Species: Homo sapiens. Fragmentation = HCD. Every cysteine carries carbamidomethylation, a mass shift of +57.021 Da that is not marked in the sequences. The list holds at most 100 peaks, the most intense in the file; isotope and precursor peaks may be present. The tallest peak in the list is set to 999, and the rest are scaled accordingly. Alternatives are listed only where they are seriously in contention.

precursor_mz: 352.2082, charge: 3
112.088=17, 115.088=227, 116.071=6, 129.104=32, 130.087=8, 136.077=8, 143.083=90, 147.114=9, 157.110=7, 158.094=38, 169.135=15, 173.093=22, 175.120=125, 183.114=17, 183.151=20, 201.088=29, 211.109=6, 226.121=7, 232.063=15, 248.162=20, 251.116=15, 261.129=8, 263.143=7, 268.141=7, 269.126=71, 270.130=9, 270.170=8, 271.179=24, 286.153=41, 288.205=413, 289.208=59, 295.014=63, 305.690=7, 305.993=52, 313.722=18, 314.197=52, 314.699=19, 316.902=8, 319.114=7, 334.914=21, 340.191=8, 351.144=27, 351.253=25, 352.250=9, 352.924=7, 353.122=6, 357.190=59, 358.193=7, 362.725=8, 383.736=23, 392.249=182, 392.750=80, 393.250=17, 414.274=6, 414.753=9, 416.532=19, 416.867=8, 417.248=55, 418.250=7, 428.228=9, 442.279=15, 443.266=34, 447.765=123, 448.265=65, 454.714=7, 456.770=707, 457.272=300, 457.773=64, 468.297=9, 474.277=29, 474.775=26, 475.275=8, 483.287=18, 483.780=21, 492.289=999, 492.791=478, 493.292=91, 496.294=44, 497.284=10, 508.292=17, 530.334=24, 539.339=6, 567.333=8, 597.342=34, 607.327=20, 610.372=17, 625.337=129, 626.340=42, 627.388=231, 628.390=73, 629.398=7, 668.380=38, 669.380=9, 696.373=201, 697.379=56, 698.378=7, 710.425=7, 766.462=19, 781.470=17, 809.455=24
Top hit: AAERPLEIR
Confidence: very high
Chemical formula: C45H79N15O14
Monoisotopic mass: 1053.5931 Da
Mass error: +9.2 ppm
Intensity explained: 78%
Bonds covered: 8 of 8
Taxon: Homo sapiens
Peak labels: 175.120 (y1), 288.205 (y2), 417.248 (y3), 530.334 (y4), 627.388 (y5), 314.197 (y5^2), 392.249 (y6^2), 456.770 (y7^2), 492.289 (y8^2), 143.083 (b2), 428.228 (b4), 263.143 (b5^2), 157.110 (y1-H2O), 158.094 (y1-NH3), 271.179 (y2-NH3), 766.462 (y6-NH3), 383.736 (y6-NH3^2), 447.765 (y7-H2O^2), 483.287 (y8-H2O^2), 483.780 (y8-NH3^2), 115.088 (a2), 173.093 (int AE-CO), 201.088 (int AE), 268.141 (int ER-H2O), 286.153 (int ER), 340.191 (int PLE), 357.190 (int AER), 496.294 (int ERPL), 112.088 (Imm-R-NH3), 289.208 (y2 iso1), 314.699 (y5^2 iso1), 358.193 (int AER iso1), 392.750 (y6^2 iso1), 393.250 (y6^2 iso2), 418.250 (y3 iso1), 448.265 (y7-H2O^2 iso1), 457.272 (y7^2 iso1), 457.773 (y7^2 iso2), 492.791 (y8^2 iso1), 493.292 (y8^2 iso2), 628.390 (y5 iso1), 629.398 (y5 iso2)